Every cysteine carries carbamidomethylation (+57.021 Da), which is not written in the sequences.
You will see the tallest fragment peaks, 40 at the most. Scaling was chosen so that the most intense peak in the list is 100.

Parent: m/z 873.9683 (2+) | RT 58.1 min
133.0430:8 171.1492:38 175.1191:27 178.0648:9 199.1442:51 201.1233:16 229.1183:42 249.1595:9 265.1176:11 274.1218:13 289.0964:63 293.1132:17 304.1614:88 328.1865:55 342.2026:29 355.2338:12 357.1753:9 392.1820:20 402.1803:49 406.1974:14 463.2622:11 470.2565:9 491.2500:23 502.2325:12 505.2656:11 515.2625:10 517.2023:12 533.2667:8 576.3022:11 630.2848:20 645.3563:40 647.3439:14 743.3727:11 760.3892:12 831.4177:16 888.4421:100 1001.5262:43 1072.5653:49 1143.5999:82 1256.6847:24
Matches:
- VVEYIAAIGADLIDER [99%]
Mods: none
Elemental formula: C78H127N19O26
Monoisotopic mass: 1745.9200 Da
Precursor error: +1.2 ppm
Share of listed intensity explained: 74%
Backbone bonds with an ion: 12 of 15
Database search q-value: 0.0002
From protein: Elongation factor 3A (YEF3, P16521)
Location: 361-376
Organism: Saccharomyces cerevisiae
Measured neutral mass: 1745.922 Da
Peptide ends: one end was not made by the enzyme
Order not shown by the fragments: L12-D14
Fragment assignments:
133.0430 8 ?
171.1492 38 a2
175.1191 27 y1
178.0648 9 ?
199.1442 51 b2
201.1233 16 VE-CO internal
229.1183 42 VE internal
249.1595 9 ?
265.1176 11 EY-CO internal
274.1218 13 ?
289.0964 63 ?
293.1132 17 EY internal
304.1614 88 y2
328.1865 55 b3
342.2026 29 DLI internal
355.2338 12 ?
357.1753 9 IGAD internal
392.1820 20 VEY internal
402.1803 49 ?
406.1974 14 EYI internal
463.2622 11 ?
470.2565 9 ?
491.2500 23 b4
502.2325 12 ?
505.2656 11 VEYI internal
515.2625 10 ?
517.2023 12 ?
533.2667 8 ?
576.3022 11 ?
630.2848 20 ?
645.3563 40 y5
647.3439 14 ?
743.3727 11 ?
760.3892 12 y6
831.4177 16 y7
888.4421 100 y8
1001.5262 43 y9
1072.5653 49 y10
1143.5999 82 y11
1256.6847 24 y12

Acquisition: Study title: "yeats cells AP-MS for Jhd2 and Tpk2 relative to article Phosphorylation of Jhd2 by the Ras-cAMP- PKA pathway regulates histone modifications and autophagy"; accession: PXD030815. Organism: Saccharomyces cerevisiae. Proteolysis: trypsin. Mass spectrometer Q Exactive HF, fragmentation HCD.